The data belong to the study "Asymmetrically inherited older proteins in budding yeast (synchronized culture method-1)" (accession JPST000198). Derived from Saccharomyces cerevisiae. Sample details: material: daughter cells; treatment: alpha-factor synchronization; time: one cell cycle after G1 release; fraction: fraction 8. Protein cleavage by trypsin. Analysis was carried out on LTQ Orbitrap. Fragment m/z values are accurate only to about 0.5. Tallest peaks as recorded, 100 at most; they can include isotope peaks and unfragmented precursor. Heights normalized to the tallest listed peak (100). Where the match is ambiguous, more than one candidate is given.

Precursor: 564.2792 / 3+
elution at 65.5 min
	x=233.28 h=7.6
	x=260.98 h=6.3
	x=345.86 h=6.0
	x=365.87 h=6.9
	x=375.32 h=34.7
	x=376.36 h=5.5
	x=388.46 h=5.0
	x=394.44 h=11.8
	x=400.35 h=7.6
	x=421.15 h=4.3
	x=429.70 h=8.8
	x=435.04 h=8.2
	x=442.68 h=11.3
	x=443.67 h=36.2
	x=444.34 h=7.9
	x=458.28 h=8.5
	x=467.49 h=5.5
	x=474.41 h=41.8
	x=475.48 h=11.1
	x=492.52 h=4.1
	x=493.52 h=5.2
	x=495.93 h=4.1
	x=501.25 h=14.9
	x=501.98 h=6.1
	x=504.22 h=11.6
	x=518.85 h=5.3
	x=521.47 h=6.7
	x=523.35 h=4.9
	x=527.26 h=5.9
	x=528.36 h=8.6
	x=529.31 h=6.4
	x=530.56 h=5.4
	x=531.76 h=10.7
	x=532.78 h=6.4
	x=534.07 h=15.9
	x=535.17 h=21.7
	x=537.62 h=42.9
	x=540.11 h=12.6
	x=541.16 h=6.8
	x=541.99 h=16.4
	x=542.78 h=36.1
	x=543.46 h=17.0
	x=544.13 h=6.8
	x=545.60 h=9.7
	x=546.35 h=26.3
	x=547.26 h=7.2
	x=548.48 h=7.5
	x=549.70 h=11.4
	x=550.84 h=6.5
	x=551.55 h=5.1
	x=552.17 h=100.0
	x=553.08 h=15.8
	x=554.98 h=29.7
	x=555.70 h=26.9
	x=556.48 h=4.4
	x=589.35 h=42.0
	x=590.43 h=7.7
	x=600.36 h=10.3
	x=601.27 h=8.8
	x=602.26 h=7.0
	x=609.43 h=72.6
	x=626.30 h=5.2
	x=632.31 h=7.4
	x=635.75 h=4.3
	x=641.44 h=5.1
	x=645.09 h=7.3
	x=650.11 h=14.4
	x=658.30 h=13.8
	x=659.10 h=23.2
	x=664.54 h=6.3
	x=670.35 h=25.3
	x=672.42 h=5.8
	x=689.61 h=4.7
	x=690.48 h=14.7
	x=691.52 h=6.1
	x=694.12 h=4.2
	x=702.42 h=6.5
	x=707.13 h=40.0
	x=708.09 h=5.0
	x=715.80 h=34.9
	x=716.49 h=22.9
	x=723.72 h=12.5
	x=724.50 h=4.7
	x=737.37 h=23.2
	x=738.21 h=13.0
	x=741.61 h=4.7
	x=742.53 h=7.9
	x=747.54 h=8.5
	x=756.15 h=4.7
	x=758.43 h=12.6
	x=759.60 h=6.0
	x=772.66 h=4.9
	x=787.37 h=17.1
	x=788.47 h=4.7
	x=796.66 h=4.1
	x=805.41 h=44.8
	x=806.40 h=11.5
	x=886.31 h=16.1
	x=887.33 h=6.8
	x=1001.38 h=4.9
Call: FISHC[Carbamidomethyl]LQDTDVSIR
Estimated confidence: 0.99
Other contenders: none
Calculated mass: 1689.8145 Da
Backbone bonds with an ion: 7 of 13
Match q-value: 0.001
Species: Saccharomyces cerevisiae
Annotated peaks: 233.28: a2 | 375.32: y3 | 376.36: y3 isotope | 443.67: b7^2+ | 474.41: y4 | 475.48: y4 isotope | 501.25: b8^2+ | 542.78: b9-H2O^2+ | 552.17: b9^2+ | 589.35: y5 | 590.43: y5 isotope | 600.36: b10-H2O^2+ | 609.43: b10^2+ | 659.10: b11^2+ | 690.48: y6 | 691.52: y6 isotope | 715.80: y12^2+ | 758.43: b6 | 759.60: b6 isotope | 805.41: y7 | 806.40: y7 isotope | 886.31: b7 | 887.33: b7 isotope | 1001.38: b8